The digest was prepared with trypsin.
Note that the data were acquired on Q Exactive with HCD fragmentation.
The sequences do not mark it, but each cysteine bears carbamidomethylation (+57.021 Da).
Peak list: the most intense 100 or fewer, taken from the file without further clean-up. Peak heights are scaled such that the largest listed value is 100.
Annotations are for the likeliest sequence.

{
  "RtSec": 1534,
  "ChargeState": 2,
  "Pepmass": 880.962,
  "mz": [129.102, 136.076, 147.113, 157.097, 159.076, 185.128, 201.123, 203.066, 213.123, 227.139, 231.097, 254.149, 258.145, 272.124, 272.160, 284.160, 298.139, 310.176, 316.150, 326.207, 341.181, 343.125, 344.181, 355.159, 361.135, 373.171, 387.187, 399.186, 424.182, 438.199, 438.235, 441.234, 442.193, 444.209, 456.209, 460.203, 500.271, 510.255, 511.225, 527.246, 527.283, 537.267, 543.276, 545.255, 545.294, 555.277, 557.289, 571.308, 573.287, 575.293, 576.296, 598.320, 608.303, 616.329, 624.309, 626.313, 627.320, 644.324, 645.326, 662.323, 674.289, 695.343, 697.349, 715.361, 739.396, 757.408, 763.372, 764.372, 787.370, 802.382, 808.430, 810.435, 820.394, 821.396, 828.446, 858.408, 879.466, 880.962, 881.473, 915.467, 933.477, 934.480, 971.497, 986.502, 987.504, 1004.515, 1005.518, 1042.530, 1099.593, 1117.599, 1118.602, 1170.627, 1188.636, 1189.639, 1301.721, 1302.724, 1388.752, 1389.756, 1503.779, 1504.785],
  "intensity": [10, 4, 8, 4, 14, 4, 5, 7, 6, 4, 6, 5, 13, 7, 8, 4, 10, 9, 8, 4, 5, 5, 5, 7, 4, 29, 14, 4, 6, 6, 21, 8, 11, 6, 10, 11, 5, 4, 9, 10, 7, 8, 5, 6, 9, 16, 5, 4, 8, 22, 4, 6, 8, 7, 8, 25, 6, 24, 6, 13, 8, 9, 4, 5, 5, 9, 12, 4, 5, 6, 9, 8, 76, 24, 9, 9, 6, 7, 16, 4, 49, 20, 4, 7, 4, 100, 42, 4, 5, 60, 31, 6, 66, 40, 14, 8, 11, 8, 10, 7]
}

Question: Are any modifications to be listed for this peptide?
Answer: No, there is none to report.

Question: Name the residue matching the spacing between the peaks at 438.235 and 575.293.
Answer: The spacing of 137.058 matches histidine (H), whose residue mass is 137.059.

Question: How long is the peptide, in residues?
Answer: Its length is 18 residues.

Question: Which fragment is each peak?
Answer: 129.102 y1-H2O, 136.076 Y immonium, 147.113 y1, 157.097 int GV, 159.076 b2, 185.128 int LA, 201.123 int SL, 203.066 int DS, 254.149 int SLA-H2O, 258.145 b3, 272.124 int GVD, 272.160 int SLA, 298.139 int DSL-H2O, 310.176 y2, 316.150 int DSL, 355.159 b4-H2O, 373.171 b4, 387.187 int DSLA, 438.235 y4, 442.193 b5-H2O, 460.203 b5, 545.294 a6, 555.277 b6-H2O, 573.287 b6, 575.293 y5, 576.296 y5 iso1, 616.329 a7, 626.313 b7-H2O, 627.320 b7-H2O iso1, 644.324 b7, 645.326 b7 iso1, 662.323 y6, 739.396 b8-H2O, 757.408 b8, 763.372 y7, 764.372 y7 iso1, 802.382 y8-H2O, 810.435 b9-H2O, 820.394 y8, 821.396 y8 iso1, 828.446 b9, 880.962 parent(2+), 915.467 y9-H2O, 933.477 y9, 934.480 y9 iso1, 986.502 y10-H2O, 987.504 y10-H2O iso1, 1004.515 y10, 1005.518 y10 iso1, 1099.593 b12, 1117.599 y11, 1118.602 y11 iso1, 1170.627 y12-H2O, 1188.636 y12, 1189.639 y12 iso1, 1301.721 y13, 1302.724 y13 iso1, 1388.752 y14, 1389.756 y14 iso1, 1503.779 y15, 1504.785 y15 iso1

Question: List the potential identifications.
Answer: TGVDSLAIAIGTSHGAYK
Assignment confidence: 99%

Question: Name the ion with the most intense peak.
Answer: The identity of the m/z 1004.515 peak is y10: the last 10 residues (AIGTSHGAYK), charge 1+.

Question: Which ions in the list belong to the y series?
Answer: y1, y2, y4, y5, y6, y7, y8, y9, y10, y11, y12, y13, y14 and y15.